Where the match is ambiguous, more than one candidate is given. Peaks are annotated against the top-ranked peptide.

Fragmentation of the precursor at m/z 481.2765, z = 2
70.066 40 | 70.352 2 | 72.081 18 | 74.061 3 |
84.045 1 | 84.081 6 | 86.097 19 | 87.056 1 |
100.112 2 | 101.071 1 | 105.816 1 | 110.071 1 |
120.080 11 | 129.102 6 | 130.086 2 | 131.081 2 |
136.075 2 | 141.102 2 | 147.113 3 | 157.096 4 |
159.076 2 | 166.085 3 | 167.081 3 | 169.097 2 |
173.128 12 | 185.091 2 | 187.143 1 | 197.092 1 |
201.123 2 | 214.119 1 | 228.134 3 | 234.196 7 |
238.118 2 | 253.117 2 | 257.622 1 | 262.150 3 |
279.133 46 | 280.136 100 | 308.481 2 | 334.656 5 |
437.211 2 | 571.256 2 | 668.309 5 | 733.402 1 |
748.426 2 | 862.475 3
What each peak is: 147.113 (y1+ +K) | 748.426 (y6+) | 862.475 (y7+ +N) | 214.119 (b2+ +VN) | 129.102 (y1-H2O+) | 130.086 (y1-NH3+) | 197.092 (b2-NH3+) | 72.081 (V immonium) | 84.045 (Q-NH3 immonium) | 84.081 (K-NH3 immonium) | 86.097 (L/I immonium) | 87.056 (N immonium) | 101.071 (Q immonium) | 120.080 (F immonium)
Likeliest peptide: VNNFQIVK (90%)
Elemental formula: C44H72N12O12
Calculated monoisotopic mass: 960.5393 Da
Error: -0.9 ppm
Intensity explained: 22%
Bonds covered: 3 of 7
Protein's organism: Flavobacterium johnsoniae
Order not shown by the fragments: N3-V7

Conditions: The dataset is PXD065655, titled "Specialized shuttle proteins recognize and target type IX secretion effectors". Origin (species): Flavobacterium johnsoniae. Sample conditions: strain: CJ1827 (streptomycin-resistant derivative of ATCC 17061); material: cell lysate; medium: Casitone Yeast Extract (CYE); extract: anti-GFP co-immunoprecipitation after DSSO cross-linking. Proteins were proteolysed with trypsin. The mass spectrometer used for acquisition was Q Exactive Plus. Where isotope peaks gave a fragment's charge, it was converted to its singly charged m/z.